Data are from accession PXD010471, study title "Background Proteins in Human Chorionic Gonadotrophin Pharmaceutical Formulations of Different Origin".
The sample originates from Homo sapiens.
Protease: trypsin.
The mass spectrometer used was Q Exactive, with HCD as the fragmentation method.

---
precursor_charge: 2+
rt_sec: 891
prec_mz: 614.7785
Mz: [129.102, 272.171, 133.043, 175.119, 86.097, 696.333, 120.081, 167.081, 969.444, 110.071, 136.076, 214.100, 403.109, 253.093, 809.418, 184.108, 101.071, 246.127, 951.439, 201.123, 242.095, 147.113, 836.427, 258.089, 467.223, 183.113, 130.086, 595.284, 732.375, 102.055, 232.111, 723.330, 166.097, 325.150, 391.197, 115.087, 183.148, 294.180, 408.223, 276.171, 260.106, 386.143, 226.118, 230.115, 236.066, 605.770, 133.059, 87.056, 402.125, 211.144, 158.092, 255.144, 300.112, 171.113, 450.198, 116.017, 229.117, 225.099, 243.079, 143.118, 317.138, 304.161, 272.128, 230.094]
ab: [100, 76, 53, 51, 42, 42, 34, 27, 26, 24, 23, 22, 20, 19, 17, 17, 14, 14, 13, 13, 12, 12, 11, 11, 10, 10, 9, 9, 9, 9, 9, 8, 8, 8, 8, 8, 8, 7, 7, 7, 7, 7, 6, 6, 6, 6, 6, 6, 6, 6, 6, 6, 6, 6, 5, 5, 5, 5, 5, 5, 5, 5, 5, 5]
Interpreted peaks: y1 +R 175.119 | y2 +E 304.161 | y3 +Y 467.223 | y4 +Q 595.284 | y5 +T 696.333 | y6 +I 809.418 | y7 +C(cam) 969.444 | b2 +QM 260.106 | y1-NH3 158.092 | y3-NH3 450.198 | y7-H2O 951.439 | b2-H2O 242.095 | b2-NH3 243.079 | b3-H2O 402.125 | b3-NH3 403.109 | a1 101.071 | a2 232.111 | prec-H2O++ 605.770 | imm. L/I 86.097 | imm. E 102.055 | imm. C(cam) 133.043 | imm. Y 136.076
Proposed peptide: QMC(cam)ITQYER
Confidence: 99%
Error: +3.9 ppm
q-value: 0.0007
Source protein: Major prion protein (PRNP, P04156)
Neutral mass: 1227.542 Da
Termini: one end was not made by the enzyme
Order not fixed by the main ion series: Q1-M2